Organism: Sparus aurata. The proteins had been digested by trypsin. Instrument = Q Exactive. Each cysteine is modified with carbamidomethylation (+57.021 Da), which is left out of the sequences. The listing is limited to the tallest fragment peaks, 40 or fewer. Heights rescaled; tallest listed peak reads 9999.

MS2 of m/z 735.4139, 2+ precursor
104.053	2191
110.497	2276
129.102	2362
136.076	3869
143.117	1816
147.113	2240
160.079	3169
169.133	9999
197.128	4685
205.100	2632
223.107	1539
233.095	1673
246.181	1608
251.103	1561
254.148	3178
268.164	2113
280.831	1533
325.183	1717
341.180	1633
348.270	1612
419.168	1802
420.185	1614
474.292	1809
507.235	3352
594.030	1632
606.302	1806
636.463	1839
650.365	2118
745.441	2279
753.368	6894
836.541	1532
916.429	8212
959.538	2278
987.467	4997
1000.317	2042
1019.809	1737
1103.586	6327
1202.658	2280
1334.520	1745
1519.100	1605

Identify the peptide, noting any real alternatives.
* VAPVGSVDTAVLDVK (very high)

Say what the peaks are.
129.102  y1-H2O
143.117  a2
147.113  y1
246.181  y2
254.148  int. PVG
268.164  b3
341.180  int. PVGS
474.292  y4
650.365  y13^2
745.441  y7
959.538  y9
1103.586  y11
1202.658  y12

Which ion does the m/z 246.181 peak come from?
That's y2 at m/z 246.181, in other words the last 2 residues (VK), charge 1+.

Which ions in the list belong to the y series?
y1, y2, y4, y7, y9, y11, y12 and y13.

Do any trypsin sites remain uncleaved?
No site was missed.